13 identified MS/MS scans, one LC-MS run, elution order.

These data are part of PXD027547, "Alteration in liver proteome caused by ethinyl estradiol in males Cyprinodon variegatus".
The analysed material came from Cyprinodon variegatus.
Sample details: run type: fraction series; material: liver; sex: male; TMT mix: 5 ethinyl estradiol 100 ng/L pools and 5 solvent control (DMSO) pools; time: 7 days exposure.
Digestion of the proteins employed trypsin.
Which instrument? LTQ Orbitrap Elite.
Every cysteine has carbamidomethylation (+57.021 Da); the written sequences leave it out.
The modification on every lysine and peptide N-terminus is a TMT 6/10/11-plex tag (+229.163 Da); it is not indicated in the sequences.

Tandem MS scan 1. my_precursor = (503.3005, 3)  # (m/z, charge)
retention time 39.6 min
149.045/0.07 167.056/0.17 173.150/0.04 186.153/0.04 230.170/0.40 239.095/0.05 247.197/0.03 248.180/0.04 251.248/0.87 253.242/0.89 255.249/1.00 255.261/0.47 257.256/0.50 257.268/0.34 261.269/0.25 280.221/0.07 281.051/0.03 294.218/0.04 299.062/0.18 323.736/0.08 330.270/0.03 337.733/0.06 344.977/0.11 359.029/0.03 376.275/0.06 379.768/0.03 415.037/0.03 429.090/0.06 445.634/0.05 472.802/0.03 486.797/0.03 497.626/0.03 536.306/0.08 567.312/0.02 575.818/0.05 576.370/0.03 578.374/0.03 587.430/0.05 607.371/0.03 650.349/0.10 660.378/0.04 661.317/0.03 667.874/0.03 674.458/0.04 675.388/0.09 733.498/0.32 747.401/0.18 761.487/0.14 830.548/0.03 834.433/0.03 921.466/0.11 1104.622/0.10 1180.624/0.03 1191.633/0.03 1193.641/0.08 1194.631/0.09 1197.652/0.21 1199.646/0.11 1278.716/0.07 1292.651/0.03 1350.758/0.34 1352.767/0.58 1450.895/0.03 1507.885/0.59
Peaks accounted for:
376.28 y1
536.31 y2
650.35 y3
747.40 y4
834.43 y5
921.47 y6
587.43 b1
294.22 b1++
674.46 b2
337.73 b2++
761.49 b3
486.80 b5++
733.50 a3
497.63 prec-NH3+++
1507.89 prec
230.17 intact tag
Suggested sequence: KSSPNCK - 0.90

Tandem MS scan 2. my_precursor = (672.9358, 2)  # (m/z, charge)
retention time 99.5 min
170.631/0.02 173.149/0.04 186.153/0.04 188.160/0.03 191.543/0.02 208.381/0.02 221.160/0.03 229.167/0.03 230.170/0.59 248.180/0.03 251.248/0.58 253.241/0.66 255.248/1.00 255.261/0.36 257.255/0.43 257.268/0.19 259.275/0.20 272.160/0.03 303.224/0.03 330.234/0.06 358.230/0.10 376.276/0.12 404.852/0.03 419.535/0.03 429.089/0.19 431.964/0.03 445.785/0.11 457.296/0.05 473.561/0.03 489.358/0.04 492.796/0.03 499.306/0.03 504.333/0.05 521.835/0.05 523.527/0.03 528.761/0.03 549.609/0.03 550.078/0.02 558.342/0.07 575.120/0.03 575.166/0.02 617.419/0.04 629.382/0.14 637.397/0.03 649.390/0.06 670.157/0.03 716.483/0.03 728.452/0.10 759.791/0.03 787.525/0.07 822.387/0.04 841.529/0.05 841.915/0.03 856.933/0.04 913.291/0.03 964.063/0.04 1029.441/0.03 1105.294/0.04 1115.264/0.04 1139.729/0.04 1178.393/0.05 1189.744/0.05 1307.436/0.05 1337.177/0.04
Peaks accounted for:
376.28 y1
504.33 y2
617.42 y3
716.48 y4
787.53 y5
358.23 b1
558.34 b3
629.38 b4
728.45 b5
841.53 b6
330.23 a1
230.17 intact tag
Suggested sequence: QSLAVLQK - 0.90

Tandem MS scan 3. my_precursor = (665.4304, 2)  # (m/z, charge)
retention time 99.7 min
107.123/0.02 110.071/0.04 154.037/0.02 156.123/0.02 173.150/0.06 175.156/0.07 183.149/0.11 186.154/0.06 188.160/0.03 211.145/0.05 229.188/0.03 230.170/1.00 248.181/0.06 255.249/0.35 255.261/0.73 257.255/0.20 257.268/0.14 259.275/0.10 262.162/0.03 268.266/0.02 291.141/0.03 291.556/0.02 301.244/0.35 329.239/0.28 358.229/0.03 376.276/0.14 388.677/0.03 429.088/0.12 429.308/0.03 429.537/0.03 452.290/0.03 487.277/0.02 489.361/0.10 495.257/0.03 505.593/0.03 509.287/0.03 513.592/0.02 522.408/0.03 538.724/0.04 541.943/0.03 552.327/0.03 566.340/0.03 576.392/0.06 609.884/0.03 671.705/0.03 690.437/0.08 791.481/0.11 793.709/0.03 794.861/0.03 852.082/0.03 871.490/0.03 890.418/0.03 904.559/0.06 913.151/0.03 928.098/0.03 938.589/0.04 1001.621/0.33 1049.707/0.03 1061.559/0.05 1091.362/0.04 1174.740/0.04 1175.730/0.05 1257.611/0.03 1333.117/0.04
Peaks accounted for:
376.28 y1
489.36 y2
576.39 y3
690.44 y4
791.48 y5
904.56 y6
1001.62 y7
329.24 b1
301.24 a1
230.17 intact tag
Suggested sequence: VPLTNSIK - 0.99

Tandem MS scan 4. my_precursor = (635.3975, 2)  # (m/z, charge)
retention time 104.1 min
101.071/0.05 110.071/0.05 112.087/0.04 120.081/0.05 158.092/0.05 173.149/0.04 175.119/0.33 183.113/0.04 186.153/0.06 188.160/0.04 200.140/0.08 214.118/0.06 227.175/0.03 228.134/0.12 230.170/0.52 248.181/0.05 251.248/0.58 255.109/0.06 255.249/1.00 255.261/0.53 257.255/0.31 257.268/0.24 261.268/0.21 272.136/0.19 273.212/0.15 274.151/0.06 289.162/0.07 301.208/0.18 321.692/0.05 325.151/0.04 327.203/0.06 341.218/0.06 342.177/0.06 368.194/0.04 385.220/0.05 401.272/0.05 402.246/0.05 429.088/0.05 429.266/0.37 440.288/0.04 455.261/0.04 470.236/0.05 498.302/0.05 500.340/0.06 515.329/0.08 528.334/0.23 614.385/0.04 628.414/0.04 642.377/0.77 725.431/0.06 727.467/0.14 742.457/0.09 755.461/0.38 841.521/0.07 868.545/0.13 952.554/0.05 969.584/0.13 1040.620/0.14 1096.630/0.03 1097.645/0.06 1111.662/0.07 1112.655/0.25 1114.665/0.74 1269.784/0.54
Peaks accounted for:
175.12 y1
289.16 y2
402.25 y3
515.33 y4
628.41 y5
742.46 y6
841.52 y7
969.58 y8
301.21 b1
429.27 b2
528.33 b3
642.38 b4
755.46 b5
868.55 b6
158.09 y1-NH3
272.14 y2-NH3
385.22 y3-NH3
498.30 y4-NH3
725.43 y6-NH3
952.55 y8-NH3
273.21 a1
401.27 a2
500.34 a3
614.39 a4
727.47 a5
1269.78 prec
327.20 internal-VNI
341.22 internal-NIL
342.18 internal-QVN
440.29 internal-VNIL
455.26 internal-QVNI
101.07 imm(Q)
112.09 imm(R-NH3)
230.17 intact tag
Suggested sequence: AQVNILLNR - 0.99

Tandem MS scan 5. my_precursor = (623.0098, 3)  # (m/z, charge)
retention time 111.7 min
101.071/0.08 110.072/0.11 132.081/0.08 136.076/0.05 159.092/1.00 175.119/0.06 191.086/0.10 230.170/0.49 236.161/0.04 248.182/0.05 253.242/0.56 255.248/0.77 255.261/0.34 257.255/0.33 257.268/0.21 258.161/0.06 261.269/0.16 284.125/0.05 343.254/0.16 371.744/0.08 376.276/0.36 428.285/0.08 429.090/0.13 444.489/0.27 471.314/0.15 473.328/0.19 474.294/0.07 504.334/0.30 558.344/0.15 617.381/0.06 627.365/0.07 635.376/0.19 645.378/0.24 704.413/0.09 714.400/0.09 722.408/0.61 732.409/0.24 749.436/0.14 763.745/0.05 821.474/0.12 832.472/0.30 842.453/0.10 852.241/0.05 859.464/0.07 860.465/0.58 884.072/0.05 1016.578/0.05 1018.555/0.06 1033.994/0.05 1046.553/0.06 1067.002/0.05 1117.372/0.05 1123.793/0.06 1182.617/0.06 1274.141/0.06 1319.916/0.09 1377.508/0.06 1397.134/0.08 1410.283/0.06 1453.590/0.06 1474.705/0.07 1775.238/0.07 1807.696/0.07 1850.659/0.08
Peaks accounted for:
376.28 y1
504.33 y2
635.38 y3
722.41 y4
821.47 y5
343.25 b1
471.31 b2
558.34 b3
645.38 b4
732.41 b5
860.47 b6
1046.55 b7
627.37 b4-H2O
714.40 b5-H2O
842.45 b6-H2O
617.38 a4
704.41 a5
832.47 a6
1018.56 a7
101.07 imm(Q)
159.09 imm(W)
230.17 intact tag
Suggested sequence: IQSSSQWVSMQK - 0.99

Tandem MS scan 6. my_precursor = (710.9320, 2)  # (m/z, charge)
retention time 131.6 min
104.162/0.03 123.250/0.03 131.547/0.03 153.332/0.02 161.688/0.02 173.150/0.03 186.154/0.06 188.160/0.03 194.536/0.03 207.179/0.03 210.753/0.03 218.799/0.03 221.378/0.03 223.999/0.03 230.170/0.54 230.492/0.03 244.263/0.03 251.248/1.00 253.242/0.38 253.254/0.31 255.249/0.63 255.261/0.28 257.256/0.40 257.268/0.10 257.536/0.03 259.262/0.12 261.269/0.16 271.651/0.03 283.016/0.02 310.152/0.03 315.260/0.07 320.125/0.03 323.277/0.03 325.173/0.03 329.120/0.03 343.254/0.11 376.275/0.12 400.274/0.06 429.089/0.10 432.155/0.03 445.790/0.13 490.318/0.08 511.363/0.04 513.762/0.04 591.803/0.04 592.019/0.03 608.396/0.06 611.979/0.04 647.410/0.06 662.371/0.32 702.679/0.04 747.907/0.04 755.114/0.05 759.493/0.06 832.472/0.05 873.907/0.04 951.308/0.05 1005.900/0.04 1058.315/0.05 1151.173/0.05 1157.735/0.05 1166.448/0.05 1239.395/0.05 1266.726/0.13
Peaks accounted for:
376.28 y1
490.32 y2
759.49 y5
343.25 b1
400.27 b2
662.37 b4
832.47 b6
315.26 a1
230.17 intact tag
Suggested sequence: LGFDIGVNK - 0.90

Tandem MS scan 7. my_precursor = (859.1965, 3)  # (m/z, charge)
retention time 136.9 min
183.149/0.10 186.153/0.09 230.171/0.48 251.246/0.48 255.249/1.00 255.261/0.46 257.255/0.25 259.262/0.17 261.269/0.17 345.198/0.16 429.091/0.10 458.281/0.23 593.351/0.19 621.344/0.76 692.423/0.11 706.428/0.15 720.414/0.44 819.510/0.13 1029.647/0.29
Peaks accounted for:
706.43 y5
819.51 y6
1029.65 y8
345.20 b1
458.28 b2
621.34 b3
720.41 b4
593.35 a3
230.17 intact tag
Suggested sequence: DLYVPITASKPIIVGSSK - 0.90

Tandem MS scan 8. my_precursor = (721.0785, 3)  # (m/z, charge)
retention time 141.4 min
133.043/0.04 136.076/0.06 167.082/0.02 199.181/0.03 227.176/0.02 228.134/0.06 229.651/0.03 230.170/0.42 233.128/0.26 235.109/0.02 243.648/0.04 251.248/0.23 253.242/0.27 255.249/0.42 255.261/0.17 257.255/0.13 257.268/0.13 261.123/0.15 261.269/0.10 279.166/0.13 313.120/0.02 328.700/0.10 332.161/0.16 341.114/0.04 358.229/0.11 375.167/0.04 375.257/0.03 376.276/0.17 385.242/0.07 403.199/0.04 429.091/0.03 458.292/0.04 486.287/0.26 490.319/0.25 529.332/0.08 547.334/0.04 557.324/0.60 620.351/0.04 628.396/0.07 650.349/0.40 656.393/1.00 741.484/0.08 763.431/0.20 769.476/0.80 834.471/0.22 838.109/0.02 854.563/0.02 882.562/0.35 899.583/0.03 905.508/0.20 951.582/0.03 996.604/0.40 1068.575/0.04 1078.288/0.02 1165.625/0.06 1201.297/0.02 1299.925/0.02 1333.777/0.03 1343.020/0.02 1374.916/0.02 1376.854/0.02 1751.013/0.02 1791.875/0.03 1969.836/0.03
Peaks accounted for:
376.28 y1
490.32 y2
650.35 y3
763.43 y4
834.47 y5
905.51 y6
1068.58 y7
1165.63 y8
358.23 b1
486.29 b2
557.32 b3
656.39 b4
769.48 b5
882.56 b6
996.60 b7
458.29 a2
529.33 a3
628.40 a4
741.48 a5
854.56 a6
199.18 internal-LL-CO
227.18 internal-LL
228.13 internal-LN
233.13 internal-PY-CO
235.11 internal-YA
261.12 internal-PY
332.16 internal-PYA
375.17 internal-NPY
403.20 internal-PYAA
133.04 imm(C(cam))
136.08 imm(Y)
230.17 intact tag
Suggested sequence: QQAVLLNPYAALCNK - 0.99

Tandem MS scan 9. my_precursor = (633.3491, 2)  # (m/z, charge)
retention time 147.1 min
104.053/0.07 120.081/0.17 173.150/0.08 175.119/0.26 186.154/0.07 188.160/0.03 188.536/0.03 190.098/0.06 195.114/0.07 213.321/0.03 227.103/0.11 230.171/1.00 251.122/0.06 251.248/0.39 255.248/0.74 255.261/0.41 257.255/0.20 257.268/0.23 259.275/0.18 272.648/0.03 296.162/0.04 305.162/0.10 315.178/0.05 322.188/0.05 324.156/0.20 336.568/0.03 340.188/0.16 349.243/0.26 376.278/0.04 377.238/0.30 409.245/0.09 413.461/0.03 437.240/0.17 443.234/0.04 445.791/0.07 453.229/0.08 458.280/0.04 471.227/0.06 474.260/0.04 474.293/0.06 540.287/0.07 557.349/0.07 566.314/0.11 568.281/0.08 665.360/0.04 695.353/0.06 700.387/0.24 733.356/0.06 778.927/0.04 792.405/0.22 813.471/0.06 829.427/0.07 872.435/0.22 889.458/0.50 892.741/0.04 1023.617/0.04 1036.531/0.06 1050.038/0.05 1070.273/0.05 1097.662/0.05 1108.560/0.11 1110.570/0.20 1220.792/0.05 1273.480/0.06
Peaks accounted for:
175.12 y1
322.19 y2
453.23 y3
566.31 y4
695.35 y5
792.41 y6
889.46 y7
377.24 b1
474.29 b2
700.39 b4
813.47 b5
305.16 y2-NH3
872.44 y7-NH3
349.24 a1
324.16 internal-PPE
340.19 internal-PEL
437.24 internal-PPEL
471.23 internal-PELM
568.28 internal-PPELM
104.05 imm(M)
120.08 imm(F)
230.17 intact tag
Suggested sequence: FPPELMFR - 0.99

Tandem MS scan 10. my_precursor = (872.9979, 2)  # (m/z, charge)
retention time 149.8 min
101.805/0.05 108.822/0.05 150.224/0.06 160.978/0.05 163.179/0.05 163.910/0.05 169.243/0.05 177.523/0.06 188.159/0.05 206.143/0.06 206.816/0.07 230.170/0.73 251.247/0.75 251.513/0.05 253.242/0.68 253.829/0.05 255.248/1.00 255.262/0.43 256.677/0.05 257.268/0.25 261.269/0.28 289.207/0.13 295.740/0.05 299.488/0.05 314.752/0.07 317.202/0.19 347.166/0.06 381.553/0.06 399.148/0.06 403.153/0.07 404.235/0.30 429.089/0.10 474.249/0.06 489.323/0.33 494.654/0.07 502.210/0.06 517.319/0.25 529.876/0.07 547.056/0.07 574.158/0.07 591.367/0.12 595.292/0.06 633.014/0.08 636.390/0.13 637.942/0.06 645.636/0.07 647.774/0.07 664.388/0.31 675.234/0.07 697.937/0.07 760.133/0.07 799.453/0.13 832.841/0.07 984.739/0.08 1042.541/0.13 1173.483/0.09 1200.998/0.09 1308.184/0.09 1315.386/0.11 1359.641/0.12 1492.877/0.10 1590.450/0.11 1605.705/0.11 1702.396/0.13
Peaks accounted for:
591.37 y4
317.20 b1
404.24 b2
517.32 b3
664.39 b4
289.21 a1
489.32 a3
636.39 a4
230.17 intact tag
Suggested sequence: SSLFYVDLTGGK - 0.90

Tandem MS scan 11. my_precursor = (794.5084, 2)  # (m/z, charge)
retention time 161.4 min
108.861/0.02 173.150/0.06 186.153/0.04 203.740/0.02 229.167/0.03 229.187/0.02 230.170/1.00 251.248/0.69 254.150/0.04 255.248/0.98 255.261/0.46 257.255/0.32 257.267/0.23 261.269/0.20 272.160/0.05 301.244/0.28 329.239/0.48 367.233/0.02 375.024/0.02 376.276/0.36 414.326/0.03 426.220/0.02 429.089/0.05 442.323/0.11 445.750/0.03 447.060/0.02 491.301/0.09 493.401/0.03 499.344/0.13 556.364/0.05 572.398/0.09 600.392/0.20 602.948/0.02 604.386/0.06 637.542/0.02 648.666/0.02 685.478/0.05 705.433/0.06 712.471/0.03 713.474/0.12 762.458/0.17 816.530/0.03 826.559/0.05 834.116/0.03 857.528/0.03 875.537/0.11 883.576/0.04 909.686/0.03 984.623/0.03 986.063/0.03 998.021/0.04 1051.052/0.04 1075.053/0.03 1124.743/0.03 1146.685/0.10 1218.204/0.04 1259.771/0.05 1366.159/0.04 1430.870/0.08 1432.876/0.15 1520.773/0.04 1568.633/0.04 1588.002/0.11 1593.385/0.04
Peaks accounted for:
376.28 y1
491.30 y2
604.39 y3
705.43 y4
762.46 y5
875.54 y6
1146.69 y9
1259.77 y10
329.24 b1
442.32 b2
499.34 b3
600.39 b4
713.47 b5
826.56 b6
883.58 b7
984.62 b8
857.53 y6-H2O
301.24 a1
414.33 a2
572.40 a4
685.48 a5
1588.00 prec
254.15 internal-IGT-H2O
272.16 internal-IGT
230.17 intact tag
Suggested sequence: VIGTLLGTIDK - 0.99

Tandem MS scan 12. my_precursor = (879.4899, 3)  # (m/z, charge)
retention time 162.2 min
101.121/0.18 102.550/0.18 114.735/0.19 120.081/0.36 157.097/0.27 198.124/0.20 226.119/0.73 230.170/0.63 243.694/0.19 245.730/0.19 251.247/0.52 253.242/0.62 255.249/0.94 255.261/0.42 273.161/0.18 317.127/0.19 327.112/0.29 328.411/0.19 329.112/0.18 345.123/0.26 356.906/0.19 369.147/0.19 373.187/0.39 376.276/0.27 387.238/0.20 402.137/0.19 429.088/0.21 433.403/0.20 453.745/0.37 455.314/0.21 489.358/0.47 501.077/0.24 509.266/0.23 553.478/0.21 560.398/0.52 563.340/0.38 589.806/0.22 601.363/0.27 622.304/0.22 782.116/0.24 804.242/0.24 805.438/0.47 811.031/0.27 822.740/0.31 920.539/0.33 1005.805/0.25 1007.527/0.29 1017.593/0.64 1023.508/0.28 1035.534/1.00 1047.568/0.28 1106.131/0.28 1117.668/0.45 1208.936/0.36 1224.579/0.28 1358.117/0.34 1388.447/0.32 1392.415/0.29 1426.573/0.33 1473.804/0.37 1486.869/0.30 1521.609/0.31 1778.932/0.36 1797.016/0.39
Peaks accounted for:
376.28 y1
489.36 y2
560.40 y3
920.54 y6
1017.59 y7
563.34 b3
805.44 b6
1035.53 b8
1486.87 y11-H2O
1007.53 a8
327.11 internal-PSC-H2O
345.12 internal-PSC
373.19 internal-PQF
120.08 imm(F)
230.17 intact tag
Suggested sequence: LGYAGNTEPQFIVPSCIAIK - 0.90

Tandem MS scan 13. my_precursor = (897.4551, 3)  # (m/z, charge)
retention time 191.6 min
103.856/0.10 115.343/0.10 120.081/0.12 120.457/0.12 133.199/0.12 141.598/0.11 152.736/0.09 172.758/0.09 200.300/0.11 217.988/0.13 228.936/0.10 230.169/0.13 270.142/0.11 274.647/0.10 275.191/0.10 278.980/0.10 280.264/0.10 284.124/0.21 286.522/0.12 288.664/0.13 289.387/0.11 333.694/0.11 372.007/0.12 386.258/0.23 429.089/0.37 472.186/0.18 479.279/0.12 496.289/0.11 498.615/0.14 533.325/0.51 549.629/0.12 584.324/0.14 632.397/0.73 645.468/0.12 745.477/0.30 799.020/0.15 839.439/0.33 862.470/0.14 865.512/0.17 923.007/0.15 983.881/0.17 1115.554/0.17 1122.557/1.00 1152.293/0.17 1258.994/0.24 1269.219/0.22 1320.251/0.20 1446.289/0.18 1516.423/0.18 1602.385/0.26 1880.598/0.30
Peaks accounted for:
839.44 y7
1122.56 y10
386.26 b2
533.33 b3
632.40 b4
745.48 b5
284.12 internal-PAD
472.19 internal-PADMG
120.08 imm(F)
230.17 intact tag
Suggested sequence: GVFVIGSCGFDSIPADMGVLYTR - 0.90